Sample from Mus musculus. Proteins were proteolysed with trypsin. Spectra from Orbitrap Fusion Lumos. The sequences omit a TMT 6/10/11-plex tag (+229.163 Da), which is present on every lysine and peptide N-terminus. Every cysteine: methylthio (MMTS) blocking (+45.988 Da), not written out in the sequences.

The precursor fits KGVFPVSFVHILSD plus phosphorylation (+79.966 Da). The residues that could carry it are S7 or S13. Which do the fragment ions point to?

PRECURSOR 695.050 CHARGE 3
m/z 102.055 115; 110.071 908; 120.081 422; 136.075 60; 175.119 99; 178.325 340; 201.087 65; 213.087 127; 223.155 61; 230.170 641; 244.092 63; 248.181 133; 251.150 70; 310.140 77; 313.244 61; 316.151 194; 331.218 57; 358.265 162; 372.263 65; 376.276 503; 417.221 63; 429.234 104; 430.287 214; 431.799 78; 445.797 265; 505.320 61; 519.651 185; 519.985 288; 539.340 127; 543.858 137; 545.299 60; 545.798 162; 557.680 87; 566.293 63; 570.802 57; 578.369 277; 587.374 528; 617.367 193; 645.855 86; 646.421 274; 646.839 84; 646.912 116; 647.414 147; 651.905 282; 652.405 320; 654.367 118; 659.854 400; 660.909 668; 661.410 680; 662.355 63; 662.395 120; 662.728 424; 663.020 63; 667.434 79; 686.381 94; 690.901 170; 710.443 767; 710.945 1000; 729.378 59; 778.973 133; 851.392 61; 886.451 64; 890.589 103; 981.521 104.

Modification site S13, peptide KGVFPVSFVHILS[Phospho]D. The fragment evidence, b7++ at 587.374, b8++ at 660.909 and b9++ at 710.443, agrees with S13 but not with S7.

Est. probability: 0.98
Interpreted peaks: [(110.071, "H immonium"), (120.081, "F immonium"), (230.170, "whole tag"), (316.151, "y3-H3PO4+"), (372.263, "b3++"), (429.234, "y4-H3PO4+"), (445.797, "b4++"), (543.858, "b6++"), (566.293, "y5-H3PO4+"), (578.369, "b7-H2O++"), (587.374, "b7++"), (651.905, "b8-H2O++"), (652.405, "b8-H2O++ M+1"), (660.909, "b8++"), (661.410, "b8++ M+1"), (662.395, "prec-H3PO4+++"), (710.443, "b9++"), (710.945, "b9++ M+1"), (778.973, "b10++"), (890.589, "b4+")]